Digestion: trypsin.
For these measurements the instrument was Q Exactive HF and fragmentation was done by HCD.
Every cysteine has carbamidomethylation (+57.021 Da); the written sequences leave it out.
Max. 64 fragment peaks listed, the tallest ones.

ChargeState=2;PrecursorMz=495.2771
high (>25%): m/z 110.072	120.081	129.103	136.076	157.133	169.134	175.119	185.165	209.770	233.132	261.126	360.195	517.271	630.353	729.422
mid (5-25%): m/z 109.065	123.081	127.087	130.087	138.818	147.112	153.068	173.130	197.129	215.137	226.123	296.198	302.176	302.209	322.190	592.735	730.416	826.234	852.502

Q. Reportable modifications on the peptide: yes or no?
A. Yes. Present: oxidation on M1.

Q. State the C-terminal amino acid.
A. Arginine (R)

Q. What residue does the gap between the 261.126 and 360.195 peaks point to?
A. The spacing of 99.069 matches valine (V), whose residue mass is 99.068.

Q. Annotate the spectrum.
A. 175.12 [y1], 517.27 [y5], 630.35 [y6], 729.42 [y7], 261.13 [b2], 360.20 [b3], 197.13 [b2-CH4SO], 296.20 [b3-CH4SO], 233.13 [a2]

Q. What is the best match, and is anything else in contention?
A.
1) M[+15.9949]LVIGGLDR: 0.98

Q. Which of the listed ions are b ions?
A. b2 and b3.

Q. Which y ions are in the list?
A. y1, y5, y6 and y7.

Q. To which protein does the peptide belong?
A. Lysine--tRNA ligase (PHATRDRAFT_42289, B7GAE4), residues 244 to 252.